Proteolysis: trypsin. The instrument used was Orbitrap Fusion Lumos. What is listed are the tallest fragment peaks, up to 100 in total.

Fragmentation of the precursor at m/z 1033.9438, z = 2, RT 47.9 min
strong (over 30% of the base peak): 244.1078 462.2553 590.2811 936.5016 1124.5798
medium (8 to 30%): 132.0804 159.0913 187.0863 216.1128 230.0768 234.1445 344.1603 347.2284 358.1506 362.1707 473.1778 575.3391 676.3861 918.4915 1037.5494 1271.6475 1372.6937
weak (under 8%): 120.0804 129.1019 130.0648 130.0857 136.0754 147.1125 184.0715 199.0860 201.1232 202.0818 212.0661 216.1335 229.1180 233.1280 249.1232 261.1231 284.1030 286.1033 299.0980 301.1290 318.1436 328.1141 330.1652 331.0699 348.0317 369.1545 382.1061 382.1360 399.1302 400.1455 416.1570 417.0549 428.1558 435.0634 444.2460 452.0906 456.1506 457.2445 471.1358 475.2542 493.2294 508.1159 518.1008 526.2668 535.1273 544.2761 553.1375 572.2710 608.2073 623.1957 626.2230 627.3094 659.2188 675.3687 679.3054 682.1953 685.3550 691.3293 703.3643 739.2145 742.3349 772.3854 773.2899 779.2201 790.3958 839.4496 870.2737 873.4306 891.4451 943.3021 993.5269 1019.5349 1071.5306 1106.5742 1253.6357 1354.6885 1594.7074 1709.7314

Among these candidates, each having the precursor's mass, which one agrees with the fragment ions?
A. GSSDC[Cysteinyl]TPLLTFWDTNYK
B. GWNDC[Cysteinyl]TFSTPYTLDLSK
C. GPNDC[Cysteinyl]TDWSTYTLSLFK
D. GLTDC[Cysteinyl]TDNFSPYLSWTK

B; GWNDC[Cysteinyl]TFSTPYTLDLSK. b and y ions that find a matching peak: 1 for A, 18 for B, 1 for C and 1 for D.

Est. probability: 90%
What each peak is: 120.08 = imm(F) | 129.10 = y_1-H2O | 130.09 = y_1-NH3 | 136.08 = imm(Y) | 147.11 = y_1 | 159.09 = imm(W) | 201.12 = internal LS | 202.08 = internal ND-CO | 216.11 = a_2 | 216.13 = y_2-H2O | 229.12 = internal LD | 230.08 = internal ND | 233.13 = internal PY-CO | 234.14 = y_2 | 244.11 = b_2 | 249.12 = internal TF | 261.12 = internal PY | 301.13 = internal WN | 330.17 = internal TLD | 344.16 = internal TPY-H2O | 347.23 = y_3 | 358.15 = b_3 | 362.17 = internal TPY | 416.16 = internal WND | 444.25 = y_4-H2O | 452.09 = internal NDC[Cysteinyl] | 456.15 = b_4-NH3 | 462.26 = y_4 | 471.14 = internal C[Cysteinyl]TF | 473.18 = b_4 | 475.25 = internal PYTL | 493.23 = internal YTLD | 553.14 = internal NDC[Cysteinyl]T | 575.34 = y_5 | 590.28 = internal PYTLD | 676.39 = y_6 | 703.36 = internal PYTLDL | 839.45 = y_7 | 918.49 = y_8-H2O | 936.50 = y_8 | 943.30 = b_7 | 1019.53 = y_9-H2O | 1037.55 = y_9 | 1106.57 = y_10-H2O | 1124.58 = y_10 | 1253.64 = y_11-H2O | 1271.65 = y_11 | 1354.69 = y_12-H2O | 1372.69 = y_12 | 1594.71 = y_13 | 1709.73 = y_14